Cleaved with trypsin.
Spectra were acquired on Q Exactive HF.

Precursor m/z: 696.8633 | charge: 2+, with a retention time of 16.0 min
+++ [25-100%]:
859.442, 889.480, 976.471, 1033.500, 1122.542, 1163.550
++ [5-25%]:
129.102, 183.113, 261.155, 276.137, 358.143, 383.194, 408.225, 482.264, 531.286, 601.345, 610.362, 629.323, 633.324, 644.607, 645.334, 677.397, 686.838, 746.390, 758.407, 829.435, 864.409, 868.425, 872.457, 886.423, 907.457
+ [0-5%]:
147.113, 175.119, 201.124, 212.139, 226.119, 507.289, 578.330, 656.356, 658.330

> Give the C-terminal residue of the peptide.
Residue: lysine (K).

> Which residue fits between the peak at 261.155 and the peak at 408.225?
The difference is 147.070, which corresponds to phenylalanine (F), residue mass 147.068.

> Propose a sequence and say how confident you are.
EVM[Oxidation]KPDVAVFNK
Estimated confidence: 99%
Next best: n/a

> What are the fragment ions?
y1-H2O 129.10
y1 147.11
a2 201.12
y2 261.16
b3-H2O 358.14
int PDVA 383.19
y3 408.23
int PDVAV 482.26
y4 507.29
y5 578.33
y6 677.40
b8-H2O 868.43
y8-NH3 872.46
b8 886.42
y8 889.48

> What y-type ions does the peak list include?
y1, y2, y3, y4, y5, y6 and y8.

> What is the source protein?
Isochorismatase-like domain-containing protein (PPAR00522_LOCUS15219, A0A7S0V9V2, Polytomella parva), residues 75 to 86.

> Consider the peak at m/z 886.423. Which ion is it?
The ion b8 accounts for m/z 886.423: the first 8 residues (EVMKPDVA), charge 1+.

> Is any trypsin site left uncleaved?
Count: 0.